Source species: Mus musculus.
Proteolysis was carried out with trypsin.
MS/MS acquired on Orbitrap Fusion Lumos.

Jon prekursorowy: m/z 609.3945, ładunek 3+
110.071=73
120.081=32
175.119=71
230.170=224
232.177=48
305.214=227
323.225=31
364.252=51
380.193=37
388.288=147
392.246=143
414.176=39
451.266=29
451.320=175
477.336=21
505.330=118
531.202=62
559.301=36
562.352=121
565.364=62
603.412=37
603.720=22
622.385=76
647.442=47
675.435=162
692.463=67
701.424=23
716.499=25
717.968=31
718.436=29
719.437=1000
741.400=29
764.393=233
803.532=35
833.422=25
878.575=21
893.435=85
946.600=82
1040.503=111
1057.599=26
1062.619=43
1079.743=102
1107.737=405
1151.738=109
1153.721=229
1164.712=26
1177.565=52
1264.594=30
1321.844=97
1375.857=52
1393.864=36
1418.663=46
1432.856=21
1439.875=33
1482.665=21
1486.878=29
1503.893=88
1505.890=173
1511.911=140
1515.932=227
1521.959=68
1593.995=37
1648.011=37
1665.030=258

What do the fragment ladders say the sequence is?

The precursor at m/z 609.3945, charge 3+, has a neutral mass of 1825.162 Da.

y series from the C-terminal end, starting value H2O + H+ (19.018):
y1 451.320: +432.302 = K(+304.21)
y2 565.364: +114.044 = N
y3 622.385: +57.021 = G
y4 719.437: +97.052 = P
y5 1151.738: +432.301 = K(+304.21)
y7 1321.844: +170.106 = a gap (could be A + V, or G + L/I, in either order)
Intact peptide (MH+) less the final y ion: 504.32 = a gap (could be L/I + S, or T + V, after taking off the terminal +304.21, in either order)

b ions read from the N-terminal end; the starting point is a proton (1.007):
b1 392.246: +391.239 = S with the terminal +304.21
b2 505.330: +113.084 = L/I
b3 562.352: +57.022 = G
b4 675.435: +113.083 = L/I
b5 1107.737: +432.302 = K(+304.21)
b? 1375.857: +268.120 = a gap, not read here
The last b ion falls 432.30 short of MH+ minus water, which corresponds to K(+304.21)

(tmtpro)-SLGLK(tmtpro)PGNK(tmtpro) is the matched peptide, and its calculated mass is 1825.161 Da. The steps do not tell L from I, so the letters chosen there are not shown by the ladders.

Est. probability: 99%
Fragment assignments:
305.214,whole tag
364.252,a1
392.246,b1
451.320,y1
477.336,a2
505.330,b2
562.352,b3
565.364,y2
603.412,int. GLK(tmtpro)
603.720,p-NH3^3
622.385,y3
647.442,a4
675.435,b4
701.424,y4-H2O
716.499,int. LGLK(tmtpro)
717.968,y8^2
719.437,y4
1079.743,a5
1107.737,b5
1151.738,y5
1321.844,y7
1375.857,b8